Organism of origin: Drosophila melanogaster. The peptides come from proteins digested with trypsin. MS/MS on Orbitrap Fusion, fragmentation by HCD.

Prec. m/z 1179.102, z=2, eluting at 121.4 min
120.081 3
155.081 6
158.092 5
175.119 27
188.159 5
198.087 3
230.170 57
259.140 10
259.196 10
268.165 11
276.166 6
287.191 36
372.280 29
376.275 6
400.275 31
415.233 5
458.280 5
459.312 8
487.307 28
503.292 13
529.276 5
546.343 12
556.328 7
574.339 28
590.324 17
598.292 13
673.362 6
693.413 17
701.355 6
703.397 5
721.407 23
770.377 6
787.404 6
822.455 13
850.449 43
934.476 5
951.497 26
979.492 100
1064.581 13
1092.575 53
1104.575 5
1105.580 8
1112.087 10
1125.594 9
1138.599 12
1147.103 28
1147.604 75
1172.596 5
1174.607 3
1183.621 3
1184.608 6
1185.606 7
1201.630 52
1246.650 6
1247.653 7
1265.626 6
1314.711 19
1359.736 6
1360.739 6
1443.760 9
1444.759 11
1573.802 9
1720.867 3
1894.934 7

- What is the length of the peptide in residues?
  Peptide length = 19 residues.

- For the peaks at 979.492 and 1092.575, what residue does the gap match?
  The gap is 113.083, which matches leucine or isoleucine (L/I), residue mass 113.084.

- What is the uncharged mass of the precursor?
  The m/z less the proton mass (1.00728), all multiplied by 2, is 2356.189 Da.

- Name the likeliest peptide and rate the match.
  [TMT6plex]-GLSSFEELPGLFNM[Oxidation]SNITR (confidence 0.99)

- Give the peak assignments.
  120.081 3 imm F
155.081 6 internal PG
158.092 5 y(1)-NH3+
175.119 27 y(1)+
188.159 5 none
198.087 3 none
230.170 57 intact tag
259.140 10 y(2)-NH3+
259.196 10 a(1)+
268.165 11 internal LPG
276.166 6 y(2)+
287.191 36 b(1)+
372.280 29 a(2)+
376.275 6 none
400.275 31 b(2)+
415.233 5 internal PGLF
458.280 5 none
459.312 8 a(3)+
487.307 28 b(3)+
503.292 13 y(4)+
529.276 5 internal PGLFN
546.343 12 a(4)+
556.328 7 b(4)-H2O+
574.339 28 b(4)+
590.324 17 y(5)+
598.292 13 none
673.362 6 y(6)-CH4SO+
693.413 17 a(5)+
701.355 6 none
703.397 5 b(5)-H2O+
721.407 23 b(5)+
770.377 6 none
787.404 6 y(7)-CH4SO+
822.455 13 a(6)+
850.449 43 b(6)+
934.476 5 y(8)-CH4SO+
951.497 26 a(7)+
979.492 100 b(7)+
1064.581 13 a(8)+
1092.575 53 b(8)+
1104.575 5 y(10)-CH4SO+
1105.580 8 none
1112.087 10 none
1125.594 9 none
1138.599 12 none
1147.103 28 parent-CH4SO++
1147.604 75 parent-CH4SO++ isotope
1172.596 5 none
1174.607 3 none
1183.621 3 none
1184.608 6 none
1185.606 7 none
1201.630 52 y(11)-CH4SO+
1246.650 6 b(10)+
1247.653 7 b(10)+ isotope
1265.626 6 y(11)+
1314.711 19 y(12)-CH4SO+
1359.736 6 b(11)+
1360.739 6 b(11)+ isotope
1443.760 9 y(13)-CH4SO+
1444.759 11 y(13)-CH4SO+ isotope
1573.802 9 none
1720.867 3 none
1894.934 7 none